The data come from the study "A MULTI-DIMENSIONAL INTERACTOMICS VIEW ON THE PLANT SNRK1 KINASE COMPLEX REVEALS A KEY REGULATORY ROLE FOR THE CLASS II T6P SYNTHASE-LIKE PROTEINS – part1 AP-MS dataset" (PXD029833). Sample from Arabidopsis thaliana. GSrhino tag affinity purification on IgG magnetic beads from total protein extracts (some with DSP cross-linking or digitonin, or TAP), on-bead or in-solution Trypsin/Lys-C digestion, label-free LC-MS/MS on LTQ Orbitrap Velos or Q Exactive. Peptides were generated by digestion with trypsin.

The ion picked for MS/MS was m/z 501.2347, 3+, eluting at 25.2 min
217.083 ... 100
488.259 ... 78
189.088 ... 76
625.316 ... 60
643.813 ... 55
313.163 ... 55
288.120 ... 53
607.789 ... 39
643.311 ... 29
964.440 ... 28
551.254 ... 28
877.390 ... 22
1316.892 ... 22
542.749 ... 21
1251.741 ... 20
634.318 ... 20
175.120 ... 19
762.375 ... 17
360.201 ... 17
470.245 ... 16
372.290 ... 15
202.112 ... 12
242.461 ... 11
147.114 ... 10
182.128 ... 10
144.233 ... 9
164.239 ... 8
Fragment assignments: 175.120 (y1) | 360.201 (y3) | 488.259 (y4) | 625.316 (y5) | 313.163 (y5++) | 762.375 (y6) | 964.440 (y8) | 551.254 (y9++) | 607.789 (y10++) | 643.311 (y11++) | 217.083 (b2) | 288.120 (b3) | 877.390 (b8) | 470.245 (y4-H2O) | 189.088 (a2)
Candidate sequences:
1) SEALHSDHHQQGR, confident, 99%
PTMs: none
Monoisotopic mass: 1500.6818 Da
Explained intensity: 75%
Bond coverage: 9 of 12